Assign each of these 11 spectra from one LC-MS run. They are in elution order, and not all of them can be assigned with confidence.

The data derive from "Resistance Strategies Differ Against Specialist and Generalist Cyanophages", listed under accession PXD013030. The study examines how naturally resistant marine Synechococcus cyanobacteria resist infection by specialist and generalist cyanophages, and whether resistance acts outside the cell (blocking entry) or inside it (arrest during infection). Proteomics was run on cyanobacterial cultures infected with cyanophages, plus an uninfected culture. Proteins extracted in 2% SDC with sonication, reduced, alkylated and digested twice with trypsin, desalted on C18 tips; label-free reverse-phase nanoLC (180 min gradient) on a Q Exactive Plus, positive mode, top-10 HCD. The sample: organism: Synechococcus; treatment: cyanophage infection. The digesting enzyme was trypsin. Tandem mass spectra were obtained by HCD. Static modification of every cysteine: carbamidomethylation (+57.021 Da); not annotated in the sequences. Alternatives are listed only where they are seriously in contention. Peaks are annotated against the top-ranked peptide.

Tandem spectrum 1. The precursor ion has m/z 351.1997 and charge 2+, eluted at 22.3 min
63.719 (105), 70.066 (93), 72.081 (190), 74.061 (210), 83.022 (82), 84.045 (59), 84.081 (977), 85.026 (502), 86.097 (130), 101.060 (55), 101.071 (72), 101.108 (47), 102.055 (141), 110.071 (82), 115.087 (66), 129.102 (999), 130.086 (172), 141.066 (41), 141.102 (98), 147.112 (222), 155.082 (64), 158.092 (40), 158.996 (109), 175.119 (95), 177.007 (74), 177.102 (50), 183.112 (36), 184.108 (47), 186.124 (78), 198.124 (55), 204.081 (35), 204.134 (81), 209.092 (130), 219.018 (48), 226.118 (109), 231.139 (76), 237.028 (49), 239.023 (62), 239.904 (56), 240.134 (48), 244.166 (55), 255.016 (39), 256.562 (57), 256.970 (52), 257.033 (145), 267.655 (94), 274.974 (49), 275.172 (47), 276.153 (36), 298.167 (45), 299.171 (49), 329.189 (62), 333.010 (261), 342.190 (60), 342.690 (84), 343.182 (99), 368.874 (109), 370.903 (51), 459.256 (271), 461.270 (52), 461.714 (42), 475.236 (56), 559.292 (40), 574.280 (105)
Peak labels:
70.066,imm(P)
84.081,imm(K-NH3)
101.108,imm(K)
129.102,y1-H2O
130.086,y1-NH3
147.112,y1
226.118,b2-NH3
275.172,y3
342.190,precursor-H2O++
342.690,precursor-NH3++
459.256,y5
Top hit: NKPSGAK (0.60)

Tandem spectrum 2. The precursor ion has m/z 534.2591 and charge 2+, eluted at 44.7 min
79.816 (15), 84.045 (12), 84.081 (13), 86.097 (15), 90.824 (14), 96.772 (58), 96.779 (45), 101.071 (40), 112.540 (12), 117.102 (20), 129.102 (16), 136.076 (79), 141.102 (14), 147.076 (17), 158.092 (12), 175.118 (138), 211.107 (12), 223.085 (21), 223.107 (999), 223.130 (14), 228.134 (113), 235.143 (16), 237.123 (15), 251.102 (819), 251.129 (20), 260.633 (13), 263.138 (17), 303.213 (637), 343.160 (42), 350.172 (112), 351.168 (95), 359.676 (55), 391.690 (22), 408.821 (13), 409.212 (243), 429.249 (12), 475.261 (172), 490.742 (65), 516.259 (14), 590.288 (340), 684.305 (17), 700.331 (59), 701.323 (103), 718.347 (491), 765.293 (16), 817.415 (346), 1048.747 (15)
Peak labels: no assignments
Top hit: no peptide assigned

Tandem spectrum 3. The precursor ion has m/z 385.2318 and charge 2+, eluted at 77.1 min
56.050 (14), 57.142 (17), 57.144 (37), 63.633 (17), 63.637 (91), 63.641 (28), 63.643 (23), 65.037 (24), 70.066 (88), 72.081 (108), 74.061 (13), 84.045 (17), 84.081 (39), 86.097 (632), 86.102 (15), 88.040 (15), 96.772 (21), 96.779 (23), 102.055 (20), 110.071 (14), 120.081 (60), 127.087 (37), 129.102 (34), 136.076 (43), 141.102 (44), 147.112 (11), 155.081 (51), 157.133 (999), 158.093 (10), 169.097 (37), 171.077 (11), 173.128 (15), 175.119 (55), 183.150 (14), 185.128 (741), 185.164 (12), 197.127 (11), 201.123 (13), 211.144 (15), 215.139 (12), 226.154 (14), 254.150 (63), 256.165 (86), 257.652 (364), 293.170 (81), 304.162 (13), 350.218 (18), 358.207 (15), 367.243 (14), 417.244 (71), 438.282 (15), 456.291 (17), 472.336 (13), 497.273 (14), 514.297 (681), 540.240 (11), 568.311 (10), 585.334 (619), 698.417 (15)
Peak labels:
70.066,imm(P)
84.045,imm(E-H2O)
86.097,imm(L/I)
102.055,imm(E)
141.102,internal AP-CO
157.133,a2
158.093,y1-NH3
169.097,internal AP
175.119,y1
183.150,internal PL-CO
185.128,b2
211.144,internal PL
256.165,b3
257.652,y4++
293.170,y5++
304.162,y2
417.244,y3
497.273,y4-NH3
514.297,y4
568.311,y5-NH3
585.334,y5
698.417,y6
Top hit: ALAPLER (0.45) / AIAPLER (0.45)
The I/L forms fit the peaks equally well.

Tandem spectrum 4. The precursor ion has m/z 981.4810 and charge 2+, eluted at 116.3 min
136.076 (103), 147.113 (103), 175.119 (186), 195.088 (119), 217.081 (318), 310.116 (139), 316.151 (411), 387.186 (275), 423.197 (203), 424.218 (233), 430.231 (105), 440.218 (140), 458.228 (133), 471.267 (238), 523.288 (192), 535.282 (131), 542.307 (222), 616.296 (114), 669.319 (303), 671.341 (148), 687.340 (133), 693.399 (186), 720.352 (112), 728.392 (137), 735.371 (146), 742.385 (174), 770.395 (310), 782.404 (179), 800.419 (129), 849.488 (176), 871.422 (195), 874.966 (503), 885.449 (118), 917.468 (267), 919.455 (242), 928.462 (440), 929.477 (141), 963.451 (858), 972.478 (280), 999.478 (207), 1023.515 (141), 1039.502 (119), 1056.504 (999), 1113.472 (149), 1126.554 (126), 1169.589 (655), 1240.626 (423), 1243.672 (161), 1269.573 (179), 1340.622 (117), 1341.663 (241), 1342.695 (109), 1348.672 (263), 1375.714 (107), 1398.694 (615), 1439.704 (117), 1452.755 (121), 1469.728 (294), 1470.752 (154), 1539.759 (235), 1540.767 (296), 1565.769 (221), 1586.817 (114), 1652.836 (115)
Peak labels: no assignments
Top hit: unassigned

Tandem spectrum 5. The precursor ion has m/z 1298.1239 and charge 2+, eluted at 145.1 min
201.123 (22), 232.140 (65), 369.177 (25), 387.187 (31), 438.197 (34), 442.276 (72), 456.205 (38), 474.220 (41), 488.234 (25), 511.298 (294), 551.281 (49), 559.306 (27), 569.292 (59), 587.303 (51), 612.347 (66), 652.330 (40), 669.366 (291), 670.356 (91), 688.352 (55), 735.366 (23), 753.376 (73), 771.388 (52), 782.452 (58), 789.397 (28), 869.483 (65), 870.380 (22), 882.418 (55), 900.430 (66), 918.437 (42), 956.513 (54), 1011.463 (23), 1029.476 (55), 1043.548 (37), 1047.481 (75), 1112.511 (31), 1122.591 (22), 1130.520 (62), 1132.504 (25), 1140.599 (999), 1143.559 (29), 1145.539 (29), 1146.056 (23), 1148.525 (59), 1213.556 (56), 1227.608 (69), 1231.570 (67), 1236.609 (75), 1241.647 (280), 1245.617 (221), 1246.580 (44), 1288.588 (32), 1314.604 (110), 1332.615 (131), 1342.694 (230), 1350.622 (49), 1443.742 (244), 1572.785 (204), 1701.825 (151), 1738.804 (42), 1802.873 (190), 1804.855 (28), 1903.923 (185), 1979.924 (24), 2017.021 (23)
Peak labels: no assignments
Top hit: unassigned

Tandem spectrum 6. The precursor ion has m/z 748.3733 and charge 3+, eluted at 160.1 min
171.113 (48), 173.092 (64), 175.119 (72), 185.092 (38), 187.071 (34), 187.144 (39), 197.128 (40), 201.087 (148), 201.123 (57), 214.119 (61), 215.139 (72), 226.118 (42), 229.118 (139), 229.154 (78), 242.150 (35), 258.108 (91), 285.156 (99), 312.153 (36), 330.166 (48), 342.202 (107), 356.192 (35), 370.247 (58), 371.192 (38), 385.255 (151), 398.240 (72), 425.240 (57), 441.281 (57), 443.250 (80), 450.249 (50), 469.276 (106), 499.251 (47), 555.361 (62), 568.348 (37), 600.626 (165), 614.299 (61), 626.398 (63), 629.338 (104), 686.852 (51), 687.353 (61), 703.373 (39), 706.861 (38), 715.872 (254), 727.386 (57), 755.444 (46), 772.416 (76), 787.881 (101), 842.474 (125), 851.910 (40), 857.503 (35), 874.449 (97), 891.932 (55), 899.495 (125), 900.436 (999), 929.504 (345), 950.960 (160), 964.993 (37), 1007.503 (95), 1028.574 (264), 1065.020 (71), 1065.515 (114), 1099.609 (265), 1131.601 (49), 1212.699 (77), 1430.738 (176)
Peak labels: no assignments
Top hit: unassigned
Seems to contain ions of: GGVALAVSSEAGLPIR [z=2] - y1 175.119, b3 214.119, b4 285.156, y3 385.255, b5 398.240, b6 469.276, y5 555.361, b7 568.348, y6 626.398, y7 755.444, y8 842.474, y9 929.504, y10 1028.574, y11 1099.609, y12 1212.699

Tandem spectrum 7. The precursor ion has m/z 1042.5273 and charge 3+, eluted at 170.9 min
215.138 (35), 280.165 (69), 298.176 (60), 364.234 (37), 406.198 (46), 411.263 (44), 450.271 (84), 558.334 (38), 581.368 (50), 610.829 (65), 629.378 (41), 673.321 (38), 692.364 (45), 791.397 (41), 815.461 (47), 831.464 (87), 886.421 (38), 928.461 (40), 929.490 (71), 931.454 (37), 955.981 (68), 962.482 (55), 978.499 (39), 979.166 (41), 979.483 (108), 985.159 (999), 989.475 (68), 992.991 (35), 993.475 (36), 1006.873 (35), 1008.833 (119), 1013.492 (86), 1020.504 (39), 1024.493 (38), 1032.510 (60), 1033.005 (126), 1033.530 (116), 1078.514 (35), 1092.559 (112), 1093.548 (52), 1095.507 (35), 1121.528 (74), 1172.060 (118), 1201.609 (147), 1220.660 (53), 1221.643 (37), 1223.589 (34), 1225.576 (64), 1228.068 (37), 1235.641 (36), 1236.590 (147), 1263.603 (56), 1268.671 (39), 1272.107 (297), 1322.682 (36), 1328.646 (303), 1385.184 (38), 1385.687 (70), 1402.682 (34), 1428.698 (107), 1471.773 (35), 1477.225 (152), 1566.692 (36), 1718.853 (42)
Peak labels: no assignments
Top hit: not identified

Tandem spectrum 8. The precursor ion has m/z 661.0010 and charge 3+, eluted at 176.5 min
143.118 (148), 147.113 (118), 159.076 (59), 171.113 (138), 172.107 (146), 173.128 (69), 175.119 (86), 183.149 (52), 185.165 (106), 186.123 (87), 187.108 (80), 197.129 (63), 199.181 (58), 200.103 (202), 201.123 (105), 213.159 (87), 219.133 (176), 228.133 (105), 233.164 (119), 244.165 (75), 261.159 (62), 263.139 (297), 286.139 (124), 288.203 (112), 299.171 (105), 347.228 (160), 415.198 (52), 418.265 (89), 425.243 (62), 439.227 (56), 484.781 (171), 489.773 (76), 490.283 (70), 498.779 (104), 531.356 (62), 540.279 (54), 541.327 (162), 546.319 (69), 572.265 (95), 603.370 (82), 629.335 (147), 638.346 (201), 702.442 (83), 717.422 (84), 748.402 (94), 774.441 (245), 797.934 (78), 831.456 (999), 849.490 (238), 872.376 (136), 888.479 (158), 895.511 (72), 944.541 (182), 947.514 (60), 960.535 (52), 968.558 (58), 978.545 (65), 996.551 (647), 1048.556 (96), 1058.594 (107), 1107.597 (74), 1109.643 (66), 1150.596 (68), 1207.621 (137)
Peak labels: no assignments
Top hit: none found

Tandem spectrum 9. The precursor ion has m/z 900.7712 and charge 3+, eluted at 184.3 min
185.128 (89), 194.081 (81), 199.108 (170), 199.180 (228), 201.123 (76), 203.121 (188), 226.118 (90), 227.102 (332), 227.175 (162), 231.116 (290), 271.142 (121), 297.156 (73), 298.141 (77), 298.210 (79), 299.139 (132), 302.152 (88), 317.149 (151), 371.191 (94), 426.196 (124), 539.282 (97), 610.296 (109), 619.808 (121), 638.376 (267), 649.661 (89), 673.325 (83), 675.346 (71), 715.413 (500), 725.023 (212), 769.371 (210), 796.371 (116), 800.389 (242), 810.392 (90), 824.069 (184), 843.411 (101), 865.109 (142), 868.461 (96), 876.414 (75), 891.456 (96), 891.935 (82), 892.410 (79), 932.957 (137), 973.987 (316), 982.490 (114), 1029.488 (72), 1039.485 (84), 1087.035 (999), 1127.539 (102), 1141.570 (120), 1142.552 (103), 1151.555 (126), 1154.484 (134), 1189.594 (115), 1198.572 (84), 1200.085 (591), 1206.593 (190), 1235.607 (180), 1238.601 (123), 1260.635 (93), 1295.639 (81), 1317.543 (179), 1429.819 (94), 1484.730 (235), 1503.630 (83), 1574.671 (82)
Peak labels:
203.121,a2
231.116,b2
298.141,y5++
302.152,b3
796.371,b14-NH3++
800.389,y21+++
810.392,y14++
824.069,y22+++
973.987,y17++
1029.488,y18-H2O++
1087.035,y19++
1142.552,y20-H2O++
1151.555,y20++
1200.085,y21++
1235.607,y22++
Top hit: VMAPEPEPMVELEREPSALEAYGR (0.90)
Formula: C117H186N30O39S2 | Mass error: -0.6 ppm | Order not shown by the fragments: V1-M2, P6-E7, P8-V10, E11-L19, E20-R24

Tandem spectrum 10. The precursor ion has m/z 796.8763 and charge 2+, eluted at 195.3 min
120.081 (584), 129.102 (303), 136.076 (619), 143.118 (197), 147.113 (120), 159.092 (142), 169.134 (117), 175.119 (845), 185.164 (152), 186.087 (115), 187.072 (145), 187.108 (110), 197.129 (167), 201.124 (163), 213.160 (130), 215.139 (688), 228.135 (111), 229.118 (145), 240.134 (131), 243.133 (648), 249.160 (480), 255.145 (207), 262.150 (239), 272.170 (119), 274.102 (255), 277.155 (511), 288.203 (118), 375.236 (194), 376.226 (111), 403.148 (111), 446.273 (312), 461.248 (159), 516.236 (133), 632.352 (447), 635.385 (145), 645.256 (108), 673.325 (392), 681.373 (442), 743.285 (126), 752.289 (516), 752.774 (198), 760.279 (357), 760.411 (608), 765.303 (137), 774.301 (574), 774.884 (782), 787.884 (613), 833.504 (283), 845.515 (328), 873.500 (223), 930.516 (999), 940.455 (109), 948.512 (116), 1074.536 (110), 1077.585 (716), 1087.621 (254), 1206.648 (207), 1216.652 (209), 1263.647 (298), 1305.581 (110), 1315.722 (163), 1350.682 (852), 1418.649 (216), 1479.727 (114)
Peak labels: no assignments
Top hit: no confident match

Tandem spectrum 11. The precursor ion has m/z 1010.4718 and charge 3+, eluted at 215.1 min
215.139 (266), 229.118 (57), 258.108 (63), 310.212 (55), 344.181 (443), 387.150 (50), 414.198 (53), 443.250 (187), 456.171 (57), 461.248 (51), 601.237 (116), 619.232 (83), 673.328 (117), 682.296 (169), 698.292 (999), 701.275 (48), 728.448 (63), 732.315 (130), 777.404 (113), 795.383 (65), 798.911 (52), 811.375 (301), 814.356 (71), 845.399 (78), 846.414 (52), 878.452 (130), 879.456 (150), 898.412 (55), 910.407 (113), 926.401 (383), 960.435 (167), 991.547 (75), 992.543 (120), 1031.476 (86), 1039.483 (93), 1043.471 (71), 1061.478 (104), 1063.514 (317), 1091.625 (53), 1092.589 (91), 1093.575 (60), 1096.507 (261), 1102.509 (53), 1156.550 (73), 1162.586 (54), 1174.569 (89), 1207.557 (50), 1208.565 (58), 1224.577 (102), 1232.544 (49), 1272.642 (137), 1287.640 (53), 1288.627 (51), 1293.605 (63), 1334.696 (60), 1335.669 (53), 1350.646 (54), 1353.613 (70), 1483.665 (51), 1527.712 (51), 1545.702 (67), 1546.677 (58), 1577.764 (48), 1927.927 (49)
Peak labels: no assignments
Top hit: unknown